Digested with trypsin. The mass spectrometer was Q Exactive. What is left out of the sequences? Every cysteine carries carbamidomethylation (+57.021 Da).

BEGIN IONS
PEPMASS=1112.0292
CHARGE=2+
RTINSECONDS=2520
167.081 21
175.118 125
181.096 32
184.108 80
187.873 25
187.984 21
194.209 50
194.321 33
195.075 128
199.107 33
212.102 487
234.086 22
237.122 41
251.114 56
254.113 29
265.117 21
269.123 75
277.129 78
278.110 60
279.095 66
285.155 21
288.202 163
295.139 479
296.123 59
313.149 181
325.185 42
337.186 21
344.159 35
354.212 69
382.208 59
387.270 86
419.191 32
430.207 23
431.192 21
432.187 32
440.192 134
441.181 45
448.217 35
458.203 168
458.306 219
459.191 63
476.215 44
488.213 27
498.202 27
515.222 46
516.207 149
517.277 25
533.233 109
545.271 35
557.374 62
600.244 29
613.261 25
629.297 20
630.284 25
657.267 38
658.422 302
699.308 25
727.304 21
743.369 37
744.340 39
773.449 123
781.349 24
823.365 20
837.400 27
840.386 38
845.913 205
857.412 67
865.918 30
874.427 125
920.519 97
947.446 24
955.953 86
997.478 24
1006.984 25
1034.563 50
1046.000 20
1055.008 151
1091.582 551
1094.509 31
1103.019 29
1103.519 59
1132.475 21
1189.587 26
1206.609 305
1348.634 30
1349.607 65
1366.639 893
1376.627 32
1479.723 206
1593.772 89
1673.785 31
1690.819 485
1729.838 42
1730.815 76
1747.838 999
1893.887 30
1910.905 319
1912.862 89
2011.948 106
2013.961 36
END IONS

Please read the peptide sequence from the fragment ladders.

The precursor ion (m/z 1112.0292, charge 2+) has a neutral mass of 2222.044 Da.

y ions, from the C-terminus, starting at water plus a proton (19.018):
y1 175.118: +156.100 = R
y2 288.202: +113.084 = L/I
y3 387.270: +99.068 = V
y4 458.306: +71.036 = A
y5 557.374: +99.068 = V
y6 658.422: +101.048 = T
y7 773.449: +115.027 = D
y8 920.519: +147.070 = F
y9 1034.563: +114.044 = N
y10 1091.582: +57.019 = G
y11 1206.609: +115.027 = D
y12 1366.639: +160.030 = C(+57.02)
y13 1479.723: +113.084 = L/I
y14 1593.772: +114.049 = N
y15 1690.819: +97.047 = P
y16 1747.838: +57.019 = G
y17 1910.905: +163.067 = Y
y18 2011.948: +101.043 = T
Final y -> MH+: 211.10 = a gap that may be N + P (this step gives no order)

b series | from N-terminus | start H+ (1.007):
b2 212.102: +211.095 = a gap that may be N + P (this step gives no order)
b3 313.149: +101.047 = T
b4 476.215: +163.066 = Y
b5 533.233: +57.018 = G
b6 630.284: +97.051 = P
b8 857.412: +227.128 = a gap that may be A + R, or L/I + N, or Q + V (this step gives no order)
b10 1132.475: +275.063 = a gap that may be C(+57.02) + D (this step gives no order)

Combined: [211.095]TYGPNLCDGNFDTVAVLR. These steps give only the mass of each gap. Read L as L or I.

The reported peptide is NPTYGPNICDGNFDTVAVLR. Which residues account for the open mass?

NP accounts for the 211.095 gap (calc. 211.096).
Total: 2222.043 Da calculated, 2222.044 Da from the precursor.

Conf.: 99%
Identified fragments:
y(16)	1747.838
y(12)	1366.639
y(10)	1091.582
b(2)	212.102
y(15)	1690.819
b(3)-H2O	295.139
y(17)	1910.905
y(11)	1206.609
y(6)	658.422
y(4)	458.306
y(13)	1479.723
y(15)++	845.913
b(3)	313.149
b(4)-H2O	458.203
y(2)	288.202
y(19)++	1055.008
b(5)-NH3	516.207
b(2)-NH3	195.075
y(16)++	874.427
y(1)	175.118
y(7)	773.449
b(5)	533.233
y(18)	2011.948
y(8)	920.519
y(14)	1593.772
y(3)	387.270
y(17)++	955.953
a(2)	184.108
y(16)-NH3	1730.815
GPN internal	269.123
b(8)	857.412
y(12)-NH3	1349.607
b(4)-NH3	459.191
y(5)	557.374
GPNI internal	382.208
parent-NH3++	1103.519
b(3)-NH3	296.123
y(9)	1034.563
b(5)-H2O	515.222
b(4)	476.215
PNI internal	325.185
y(16)-H2O	1729.838
TY-CO internal	237.122
b(8)-NH3	840.386
PNICDG internal	657.267
a(4)	448.217
PT internal	199.107
PT-H2O internal	181.096
PTYG internal	419.191
YGPN internal	432.187
y(15)-NH3	1673.785
y(12)-H2O	1348.634
y(17)-NH3	1893.887
PNICD internal	600.244
parent-H2O++	1103.019
y(15)-NH3++	837.400
y(11)-NH3	1189.587
b(6)-NH3	613.261
b(6)	630.284
y(17)-NH3++	947.446
y(18)-H2O++	997.478
b(7)-NH3	727.304
b(10)	1132.475
TY internal	265.117
a(3)	285.155
y(19)-H2O++	1046.000